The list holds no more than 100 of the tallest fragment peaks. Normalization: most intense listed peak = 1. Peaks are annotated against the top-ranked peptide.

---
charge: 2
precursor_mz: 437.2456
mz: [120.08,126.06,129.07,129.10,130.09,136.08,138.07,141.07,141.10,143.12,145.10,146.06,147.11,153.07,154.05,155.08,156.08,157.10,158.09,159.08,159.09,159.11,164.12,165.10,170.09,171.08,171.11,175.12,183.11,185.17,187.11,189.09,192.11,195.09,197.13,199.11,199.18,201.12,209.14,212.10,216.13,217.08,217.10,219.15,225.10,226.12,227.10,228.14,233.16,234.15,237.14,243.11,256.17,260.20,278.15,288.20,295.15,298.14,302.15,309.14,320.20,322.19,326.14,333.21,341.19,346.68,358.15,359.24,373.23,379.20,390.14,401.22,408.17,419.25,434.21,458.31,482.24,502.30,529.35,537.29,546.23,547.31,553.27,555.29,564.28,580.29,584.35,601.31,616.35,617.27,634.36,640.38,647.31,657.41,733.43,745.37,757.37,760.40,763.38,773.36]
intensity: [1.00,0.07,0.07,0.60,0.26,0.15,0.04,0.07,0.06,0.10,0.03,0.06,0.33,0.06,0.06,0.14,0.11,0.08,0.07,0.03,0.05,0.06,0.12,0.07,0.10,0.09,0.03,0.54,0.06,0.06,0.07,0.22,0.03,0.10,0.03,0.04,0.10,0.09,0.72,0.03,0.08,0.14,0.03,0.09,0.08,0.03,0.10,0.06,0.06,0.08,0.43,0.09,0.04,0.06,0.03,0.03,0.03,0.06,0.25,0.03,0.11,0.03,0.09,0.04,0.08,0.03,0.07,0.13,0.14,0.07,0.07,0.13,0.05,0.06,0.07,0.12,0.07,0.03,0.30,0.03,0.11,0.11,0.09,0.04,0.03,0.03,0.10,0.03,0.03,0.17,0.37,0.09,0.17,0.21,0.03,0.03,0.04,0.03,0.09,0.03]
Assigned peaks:
  158.09 y1-NH3
  175.12 y1
  189.09 a2
  217.08 b2
  288.20 y2
  359.24 y3
  458.31 y4
  529.35 y5
  640.38 y6-NH3
  657.41 y6
Top candidate: SEQAVALR
How sure: 0.99
Precursor mass error: +5.8 ppm; Share of listed intensity explained: 16%; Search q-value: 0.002; Measured neutral mass: 872.477 Da; Order not shown by the fragments: S1-E2

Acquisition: The sample under study is from Arabidopsis thaliana. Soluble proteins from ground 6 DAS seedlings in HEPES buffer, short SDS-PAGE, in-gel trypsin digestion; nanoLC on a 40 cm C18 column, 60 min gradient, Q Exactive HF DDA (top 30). Sample details: strain: Col-0; genotype: wild type; material: seedlings (cotyledons); treatment: none (no lincomycin); time: 6 days after sowing; extract: soluble protein fraction. Proteins were digested with trypsin.